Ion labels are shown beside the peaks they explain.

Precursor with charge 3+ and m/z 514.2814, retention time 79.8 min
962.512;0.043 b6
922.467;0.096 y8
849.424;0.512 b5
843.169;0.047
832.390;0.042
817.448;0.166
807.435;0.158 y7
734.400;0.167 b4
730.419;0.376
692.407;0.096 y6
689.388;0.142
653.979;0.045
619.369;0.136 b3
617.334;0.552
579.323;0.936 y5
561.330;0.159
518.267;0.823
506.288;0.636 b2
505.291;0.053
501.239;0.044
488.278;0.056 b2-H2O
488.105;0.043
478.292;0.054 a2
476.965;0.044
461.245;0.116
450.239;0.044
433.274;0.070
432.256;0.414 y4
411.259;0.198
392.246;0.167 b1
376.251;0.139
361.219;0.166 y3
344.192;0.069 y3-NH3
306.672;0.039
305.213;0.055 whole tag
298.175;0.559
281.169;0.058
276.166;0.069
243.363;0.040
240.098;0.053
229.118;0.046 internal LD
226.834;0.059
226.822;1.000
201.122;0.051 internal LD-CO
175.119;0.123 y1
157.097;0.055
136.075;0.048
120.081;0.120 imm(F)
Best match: [TMTpro]-SNLDDIFASVR
Certainty: 99%
Modified residues: a TMTpro tag on the N-terminus
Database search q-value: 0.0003
Source protein: Cysteine desulfurase (csdB, Q6MRA3)
Observed mass: 1539.822 Da
Order not shown by the fragments: S9-V10

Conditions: The sample originates from Bdellovibrio bacteriovorus HD100. Sample conditions: strain: HD100 and K-12 MG1655; material: cell pellet; genotype: wild type; medium: Ca/HEPES buffer. Protease for the digest: trypsin. What were the spectra measured on? Orbitrap Fusion Lumos.